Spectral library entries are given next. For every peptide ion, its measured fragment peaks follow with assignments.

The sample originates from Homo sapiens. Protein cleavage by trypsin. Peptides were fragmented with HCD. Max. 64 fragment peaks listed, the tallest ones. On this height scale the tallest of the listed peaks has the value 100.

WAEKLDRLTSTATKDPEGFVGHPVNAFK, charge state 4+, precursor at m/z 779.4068
peak 120.08 / 24 [Imm-F]
peak 129.10 / 59 [y1-H2O]
peak 130.06 / 19
peak 130.09 / 16 [y1-NH3]
peak 132.08 / 9
peak 147.11 / 20 [y1]
peak 158.10 / 10
peak 159.09 / 62 [Imm-W]
peak 167.09 / 13 [int(GH-CO)]
peak 170.06 / 12
peak 177.10 / 12
peak 195.09 / 10 [int(GH)]
peak 227.10 / 18 [int(PE)]
peak 230.13 / 34 [a2]
peak 230.15 / 12 [int(TK)]
peak 240.13 / 15 [y4^2+]
peak 241.10 / 10
peak 258.12 / 29 [b2]
peak 284.12 / 12 [int(PEG)]
peak 294.18 / 19 [y2]
peak 311.17 / 10 [int(PVN)]
peak 365.22 / 9 [y3]
peak 382.21 / 24 [int(PVNA)]
peak 387.17 / 15 [b3]
peak 479.26 / 19 [y4]
peak 529.28 / 8 [int(PVNAF)]
peak 675.38 / 100 [y6]
peak 678.86 / 8
peak 686.87 / 9 [b12^2+]
peak 699.86 / 32 [y13^2+]
peak 715.38 / 12
peak 716.37 / 8 [b19^3+]
peak 724.34 / 15
peak 725.35 / 8 [b6-H2O]
peak 733.38 / 9
peak 737.39 / 14 [b13^2+]
peak 743.38 / 8 [b6]
peak 766.42 / 9
peak 792.93 / 9 [b14-NH3^2+]
peak 801.44 / 9 [b14^2+]
peak 812.44 / 16 [y7]
peak 814.41 / 16
peak 849.95 / 15 [b15-H2O^2+]
peak 858.95 / 28 [b15^2+]
peak 859.45 / 45 [b15^2+ 13C]
peak 867.79 / 11
peak 869.46 / 45 [y8]
peak 872.46 / 9
peak 879.46 / 12 [b24^3+]
peak 918.14 / 12
peak 968.53 / 21 [y9]
peak 977.52 / 8
peak 981.51 / 11
peak 1069.58 / 8
peak 1074.55 / 8
peak 1087.62 / 8
peak 1115.61 / 9 [y10]
peak 1152.60 / 13
peak 1172.63 / 14 [y11]
peak 1186.65 / 9
peak 1220.63 / 10 [b22^2+]
peak 1398.72 / 18 [y13]
peak 1399.71 / 20 [y13 13C]
peak 1473.79 / 9 [b13]
Confidence in the match: confident, 99%

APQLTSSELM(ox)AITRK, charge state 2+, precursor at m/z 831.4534
peak 101.07 / 63 [Imm-Q]
peak 110.07 / 6
peak 115.09 / 6
peak 120.08 / 17
peak 129.07 / 6
peak 129.10 / 23 [y1-H2O]
peak 130.09 / 19 [y1-NH3]
peak 136.08 / 24
peak 141.10 / 26 [a2]
peak 147.11 / 30 [y1]
peak 169.10 / 24 [b2]
peak 173.13 / 6
peak 185.17 / 6
peak 215.14 / 6 [int(LT)]
peak 226.12 / 60 [int(PQ)]
peak 242.15 / 7 [int(QL)]
peak 258.15 / 8
peak 260.20 / 16
peak 279.15 / 14 [b3-H2O]
peak 297.16 / 35 [b3]
peak 303.22 / 6 [y2]
peak 339.20 / 28 [int(PQL)]
peak 382.24 / 15 [a4]
peak 404.26 / 19 [y3]
peak 410.24 / 48 [b4]
peak 422.24 / 8
peak 440.25 / 6 [int(PQLT)]
peak 511.29 / 23 [b5]
peak 588.38 / 8 [y5]
peak 683.38 / 8 [y12^2+]
peak 689.88 / 21
peak 715.91 / 7
peak 735.41 / 12 [y6]
peak 738.89 / 21 [y13-NH3^2+]
peak 747.41 / 18 [y13^2+]
peak 747.90 / 6
peak 758.90 / 8
peak 763.44 / 7
peak 763.93 / 19 [y14-CH4SO^2+]
peak 780.36 / 8
peak 784.51 / 7 [y7-CH4SO]
peak 788.44 / 7
peak 790.95 / 7
peak 795.93 / 55 [y14^2+]
peak 799.45 / 100 [prec-CH4SO^2+]
peak 799.74 / 18
peak 814.42 / 15
peak 822.45 / 45 [prec-H2O^2+]
peak 823.44 / 8
peak 848.51 / 18 [y7]
peak 977.55 / 14 [y8]
peak 978.57 / 5
peak 1000.59 / 7 [y9-CH4SO]
peak 1027.01 / 6
peak 1027.53 / 7
peak 1064.59 / 24 [y9]
peak 1087.62 / 32
peak 1151.62 / 44 [y10]
peak 1153.59 / 6
peak 1188.67 / 47 [y11-CH4SO]
peak 1252.66 / 64 [y11]
peak 1301.74 / 8
peak 1365.74 / 30 [y12]
peak 1493.79 / 16 [y13]
Confidence in the match: confident, 99%

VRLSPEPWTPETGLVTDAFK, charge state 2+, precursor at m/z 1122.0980
peak 120.08 / 21 [Imm-F]
peak 129.10 / 35 [y1-H2O]
peak 130.07 / 6
peak 130.09 / 23 [y1-NH3]
peak 147.11 / 53 [y1]
peak 227.10 / 7 [int(PE)]
peak 256.18 / 8 [b2]
peak 288.12 / 9 [int(ETG)]
peak 294.18 / 64 [y2]
peak 298.14 / 7
peak 365.22 / 88 [y3]
peak 456.30 / 7 [b4]
peak 480.25 / 45 [y4]
peak 581.29 / 64 [y5]
peak 582.30 / 10 [b10^2+]
peak 680.37 / 29 [y6]
peak 682.39 / 83 [b6]
peak 698.38 / 9
peak 725.88 / 10 [b13^2+]
peak 782.41 / 8 [b14^2+]
peak 782.92 / 10
peak 811.09 / 19
peak 811.43 / 10
peak 813.41 / 20
peak 831.95 / 7 [b15^2+]
peak 832.46 / 10 [y8-H2O]
peak 850.48 / 9 [y8]
peak 937.53 / 8 [a8]
peak 940.00 / 9 [b17^2+]
peak 951.52 / 10 [y9]
peak 965.52 / 28 [b8]
peak 967.47 / 6
peak 975.51 / 11 [b18^2+]
peak 976.01 / 31
peak 1022.56 / 18
peak 1038.59 / 10
peak 1048.57 / 10 [b9-H2O]
peak 1049.05 / 7 [b19^2+]
peak 1049.55 / 32 [b9-NH3]
peak 1066.57 / 100 [b9]
peak 1100.10 / 6
peak 1100.58 / 24
peak 1101.07 / 11
peak 1104.58 / 6
peak 1113.09 / 26 [prec-H2O^2+]
peak 1113.59 / 70 [prec-NH3^2+]
peak 1177.61 / 64 [y11]
peak 1278.68 / 6
peak 1279.64 / 8
peak 1292.67 / 21 [b11]
peak 1394.72 / 11
peak 1456.24 / 7
peak 1561.79 / 31 [y14]
peak 1563.82 / 26 [b14]
peak 1634.89 / 9 [a15]
peak 1635.88 / 18 [a15 13C]
peak 1662.89 / 28 [b15]
peak 1663.91 / 35
peak 1763.94 / 9 [b16]
peak 1788.90 / 7
peak 1878.96 / 34 [b17]
peak 1879.97 / 52 [b17 13C]
peak 1949.99 / 19 [b18]
peak 2098.09 / 17
Confidence in the match: confident, 99%